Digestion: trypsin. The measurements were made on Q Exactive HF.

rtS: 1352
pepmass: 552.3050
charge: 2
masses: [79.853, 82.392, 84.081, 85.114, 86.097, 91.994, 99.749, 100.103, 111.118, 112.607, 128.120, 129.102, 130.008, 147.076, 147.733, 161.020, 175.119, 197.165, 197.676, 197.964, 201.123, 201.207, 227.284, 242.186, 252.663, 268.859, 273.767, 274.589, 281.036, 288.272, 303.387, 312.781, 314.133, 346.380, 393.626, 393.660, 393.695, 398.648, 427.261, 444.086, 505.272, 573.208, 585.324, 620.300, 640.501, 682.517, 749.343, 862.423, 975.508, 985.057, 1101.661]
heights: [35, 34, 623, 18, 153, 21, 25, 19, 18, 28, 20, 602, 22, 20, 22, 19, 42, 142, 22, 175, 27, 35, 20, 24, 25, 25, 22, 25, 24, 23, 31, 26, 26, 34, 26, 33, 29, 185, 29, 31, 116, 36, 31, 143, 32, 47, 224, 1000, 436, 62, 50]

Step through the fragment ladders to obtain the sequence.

At charge 2+, a precursor m/z of 552.3050 gives a neutral mass of 1102.595 Da.

y series, C-terminal end first, starting from the mass of water plus a proton (19.018):
y1 175.119: +156.101 = R
y 505.272: +330.153 = unidentified residues
y 620.300: +115.028 = D
y 749.343: +129.043 = E
y 862.423: +113.080 = L/I
y 975.508: +113.085 = L/I
Difference between MH+ and the last y ion: 128.09 = K

These steps get as far as KLLED[330.153 Da]R, leaving the gaps open. I and L are not distinguished.

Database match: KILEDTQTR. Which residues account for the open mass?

330.153 Da is TQT, whose residues add up to 330.154.
The peptide's calculated mass is 1102.598 Da.

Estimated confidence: 99%
Annotation: 175.119 -> y1; 505.272 -> y4; 620.300 -> y5; 749.343 -> y6; 862.423 -> y7; 975.508 -> y8; 242.186 -> b2; 84.081 -> imm K-NH3; 86.097 -> imm L/I